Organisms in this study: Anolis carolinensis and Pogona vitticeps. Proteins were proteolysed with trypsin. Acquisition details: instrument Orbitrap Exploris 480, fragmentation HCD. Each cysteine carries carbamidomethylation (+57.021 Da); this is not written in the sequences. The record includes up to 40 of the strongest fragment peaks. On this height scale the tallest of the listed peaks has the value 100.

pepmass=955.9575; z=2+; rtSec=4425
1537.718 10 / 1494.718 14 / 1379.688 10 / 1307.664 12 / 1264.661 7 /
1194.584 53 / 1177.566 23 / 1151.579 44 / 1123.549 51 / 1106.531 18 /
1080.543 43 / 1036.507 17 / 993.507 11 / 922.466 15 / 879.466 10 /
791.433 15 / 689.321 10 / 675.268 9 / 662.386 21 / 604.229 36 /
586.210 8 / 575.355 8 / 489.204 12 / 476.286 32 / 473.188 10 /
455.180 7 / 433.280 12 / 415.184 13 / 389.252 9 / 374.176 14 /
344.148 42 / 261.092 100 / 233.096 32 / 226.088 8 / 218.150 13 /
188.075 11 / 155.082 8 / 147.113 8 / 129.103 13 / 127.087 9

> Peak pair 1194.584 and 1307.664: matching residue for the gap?
Gap of 113.080 observed, consistent with residue mass 113.084 for leucine or isoleucine (L/I).

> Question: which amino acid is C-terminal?
It is lysine (K).

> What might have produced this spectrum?
MEIDDLASNMESVSK(carb)AK
Conf.: fairly confident, 90%
Lower-ranked matches: none found

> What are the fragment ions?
{"147.113": "y1", "218.150": "y2", "389.252": "y3", "476.286": "y4", "575.355": "y5", "662.386": "y6", "791.433": "y7", "922.466": "y8", "1036.507": "y9", "1123.549": "y10", "1194.584": "y11", "1307.664": "y12", "1537.718": "y14", "261.092": "b2", "374.176": "b3", "489.204": "b4", "604.229": "b5", "129.103": "y1-H2O", "1106.531": "y10-NH3", "1177.566": "y11-NH3", "586.210": "b5-H2O", "233.096": "a2", "344.148": "int(IDD)", "415.184": "int(DDLA)", "473.188": "int(EIDD)"}

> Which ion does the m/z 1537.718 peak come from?
The annotation at m/z 1537.718 is y14, which stands for the last 14 residues (DDLASNMESVSKAK), charge 1+.

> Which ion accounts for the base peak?
Peak m/z 261.092 -> b2: the first 2 residues (ME), charge 1+.